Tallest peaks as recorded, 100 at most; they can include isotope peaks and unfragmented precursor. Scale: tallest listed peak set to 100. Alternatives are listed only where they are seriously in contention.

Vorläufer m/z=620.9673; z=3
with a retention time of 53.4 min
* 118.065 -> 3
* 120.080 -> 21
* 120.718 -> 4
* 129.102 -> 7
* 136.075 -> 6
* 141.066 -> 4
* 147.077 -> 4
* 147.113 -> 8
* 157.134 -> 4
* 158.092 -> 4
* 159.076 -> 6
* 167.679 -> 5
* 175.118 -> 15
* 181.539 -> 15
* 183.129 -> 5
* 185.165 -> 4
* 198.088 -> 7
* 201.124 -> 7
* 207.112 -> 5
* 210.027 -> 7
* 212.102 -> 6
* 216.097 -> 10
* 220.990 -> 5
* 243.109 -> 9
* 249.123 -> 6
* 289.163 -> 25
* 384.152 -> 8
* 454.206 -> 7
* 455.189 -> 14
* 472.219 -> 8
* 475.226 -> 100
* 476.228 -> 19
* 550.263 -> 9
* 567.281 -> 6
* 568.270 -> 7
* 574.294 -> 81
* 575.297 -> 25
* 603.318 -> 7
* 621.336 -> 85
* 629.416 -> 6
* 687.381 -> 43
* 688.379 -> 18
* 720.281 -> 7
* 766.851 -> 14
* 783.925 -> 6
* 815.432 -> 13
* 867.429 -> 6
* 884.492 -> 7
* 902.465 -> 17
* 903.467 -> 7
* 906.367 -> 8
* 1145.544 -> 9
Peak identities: 175.118 y1, 289.163 y2, 475.226 y4, 574.294 y5, 687.381 y6, 815.432 y7, 902.465 y8, 1145.544 y11, 159.076 b2, 472.219 b6, 158.092 y1-NH3, 141.066 b2-H2O, 212.102 b3-H2O, 384.152 b5-NH3, 454.206 b6-H2O, 455.189 b6-NH3, 567.281 b7-H2O, 568.270 b7-NH3, 198.088 SQ-H2O internal, 216.097 SQ internal, 243.109 AGN internal, 476.228 y4 M+1, 575.297 y5 M+1, 688.379 y6 M+1, 903.467 y8 M+1
Peptide: GTAGNALMDGASQLVGENR
ID confidence: 99%
PTMs: none | Monoisotopic mass: 1859.8796 Da | Error: +0.3 ppm | Bond coverage: 10 of 18 | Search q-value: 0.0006 | From protein: Fibrinogen beta chain (Fgb, Q8K0E8) | Protein positions: 367-385 | Protein's organism: Mus musculus | Observed mass: 1859.880 Da

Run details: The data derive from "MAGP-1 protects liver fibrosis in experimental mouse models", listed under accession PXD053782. Derived from Mus musculus. Recorded for this sample: material: liver extracellular matrix scaffold; genotype: wild type (Mfap2+/+ littermate); treatment: carbon tetrachloride (CCl4) injection; time: 8 weeks of CCl4; extract: decellularized insoluble matrix, in-solution digest. Digestion enzyme: trypsin. Peptides were fragmented with HCD and the spectra were recorded on LTQ Orbitrap Elite.